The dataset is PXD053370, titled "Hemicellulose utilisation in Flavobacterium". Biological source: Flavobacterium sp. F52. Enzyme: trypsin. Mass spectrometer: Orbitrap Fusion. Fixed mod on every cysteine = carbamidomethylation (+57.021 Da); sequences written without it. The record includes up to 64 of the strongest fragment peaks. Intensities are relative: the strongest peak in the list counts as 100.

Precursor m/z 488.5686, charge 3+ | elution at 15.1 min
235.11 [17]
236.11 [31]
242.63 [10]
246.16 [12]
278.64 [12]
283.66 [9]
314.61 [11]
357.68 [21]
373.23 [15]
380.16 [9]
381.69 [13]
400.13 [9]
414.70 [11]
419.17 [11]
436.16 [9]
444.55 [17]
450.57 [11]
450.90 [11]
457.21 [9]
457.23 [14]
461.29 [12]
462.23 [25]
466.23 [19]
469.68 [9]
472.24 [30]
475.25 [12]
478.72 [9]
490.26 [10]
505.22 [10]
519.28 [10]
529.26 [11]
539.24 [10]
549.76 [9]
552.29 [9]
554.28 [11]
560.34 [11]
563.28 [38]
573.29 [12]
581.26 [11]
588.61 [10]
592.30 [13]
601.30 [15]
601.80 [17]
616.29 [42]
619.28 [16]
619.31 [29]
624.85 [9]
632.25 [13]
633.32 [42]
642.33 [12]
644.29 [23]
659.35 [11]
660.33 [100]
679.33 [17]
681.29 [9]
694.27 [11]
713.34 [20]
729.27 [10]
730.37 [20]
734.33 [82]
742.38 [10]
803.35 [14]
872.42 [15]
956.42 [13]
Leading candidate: DFKVEDPNEDKK
Estimated confidence: 99%
Other candidates: none close
Modified residues: none
Monoisotopic mass: 1462.6940 Da
Precursor mass error: -6.8 ppm
Matched intensity: 32%
Backbone bonds with an ion: 6 of 11
Observed mass: 1462.684 Da
Order taken from the database: D1-F2, K3-V4, E9-K12
Peak identities:
235.11 [17] <n/a>
236.11 [31] <n/a>
242.63 [10] <n/a>
246.16 [12] <n/a>
278.64 [12] <n/a>
283.66 [9] <n/a>
314.61 [11] <n/a>
357.68 [21] <n/a>
373.23 [15] <n/a>
380.16 [9] <n/a>
381.69 [13] <n/a>
400.13 [9] <n/a>
414.70 [11] <n/a>
419.17 [11] <n/a>
436.16 [9] <n/a>
444.55 [17] <n/a>
450.57 [11] <n/a>
450.90 [11] <n/a>
457.21 [9] <n/a>
457.23 [14] <n/a>
461.29 [12] <n/a>
462.23 [25] <n/a>
466.23 [19] <n/a>
469.68 [9] <n/a>
472.24 [30] <internal-KVED>
475.25 [12] <n/a>
478.72 [9] <y8-H2O++>
490.26 [10] <b4>
505.22 [10] <n/a>
519.28 [10] <y4>
529.26 [11] <n/a>
539.24 [10] <n/a>
549.76 [9] <n/a>
552.29 [9] <n/a>
554.28 [11] <n/a>
560.34 [11] <n/a>
563.28 [38] <n/a>
573.29 [12] <n/a>
581.26 [11] <n/a>
588.61 [10] <n/a>
592.30 [13] <y10-H2O++>
601.30 [15] <y10++>
601.80 [17] <y10++ isotope>
616.29 [42] <y5-NH3>
619.28 [16] <n/a>
619.31 [29] <b5>
624.85 [9] <n/a>
632.25 [13] <n/a>
633.32 [42] <y5>
642.33 [12] <n/a>
644.29 [23] <n/a>
659.35 [11] <n/a>
660.33 [100] <n/a>
679.33 [17] <n/a>
681.29 [9] <n/a>
694.27 [11] <n/a>
713.34 [20] <y6-NH3>
729.27 [10] <n/a>
730.37 [20] <y6>
734.33 [82] <b6>
742.38 [10] <n/a>
803.35 [14] <n/a>
872.42 [15] <n/a>
956.42 [13] <y8-H2O>